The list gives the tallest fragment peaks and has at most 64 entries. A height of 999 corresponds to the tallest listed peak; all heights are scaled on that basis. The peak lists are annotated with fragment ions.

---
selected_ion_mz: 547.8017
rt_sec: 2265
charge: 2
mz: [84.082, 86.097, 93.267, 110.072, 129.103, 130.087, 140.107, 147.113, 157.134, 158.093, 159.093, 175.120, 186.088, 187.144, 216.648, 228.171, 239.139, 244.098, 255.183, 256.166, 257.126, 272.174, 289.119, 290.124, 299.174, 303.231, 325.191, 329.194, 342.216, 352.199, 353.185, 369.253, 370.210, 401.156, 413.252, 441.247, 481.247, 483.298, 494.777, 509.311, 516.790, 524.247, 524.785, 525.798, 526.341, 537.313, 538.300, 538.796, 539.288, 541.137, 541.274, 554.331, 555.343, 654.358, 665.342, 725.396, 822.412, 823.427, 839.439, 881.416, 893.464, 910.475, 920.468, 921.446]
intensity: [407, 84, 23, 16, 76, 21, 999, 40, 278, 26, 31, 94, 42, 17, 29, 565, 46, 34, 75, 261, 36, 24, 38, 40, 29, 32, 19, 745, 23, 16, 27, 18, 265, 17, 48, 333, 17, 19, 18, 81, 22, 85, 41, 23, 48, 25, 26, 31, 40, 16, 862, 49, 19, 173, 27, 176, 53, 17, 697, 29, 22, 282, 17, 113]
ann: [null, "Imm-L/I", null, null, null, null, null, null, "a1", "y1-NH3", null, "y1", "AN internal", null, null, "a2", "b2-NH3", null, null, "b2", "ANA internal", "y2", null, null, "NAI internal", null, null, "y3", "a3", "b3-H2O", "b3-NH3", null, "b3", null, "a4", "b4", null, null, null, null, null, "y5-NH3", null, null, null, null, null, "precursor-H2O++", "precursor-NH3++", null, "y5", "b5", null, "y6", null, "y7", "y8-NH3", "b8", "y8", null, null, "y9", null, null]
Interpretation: K(prop)ANAIPDGPR
How sure: 80%
Close rivals: (prop)-KANAIPDGPR (confidence 10%)
These differ only in where the modification sits.
Protein match: Tyrosine--tRNA ligase, mitochondrial (YARS2, Q9Y2Z4)
Protein positions: 415-424
Species: Homo sapiens

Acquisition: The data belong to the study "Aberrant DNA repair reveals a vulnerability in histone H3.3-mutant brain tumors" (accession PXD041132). Sample origin: Homo sapiens. Conditions of this sample: strain: U2OS; material: cells (histone gel bands from total extract). Enzyme used for proteolysis: trypsin. Spectra were acquired by HCD fragmentation; the instrument was Q Exactive HF.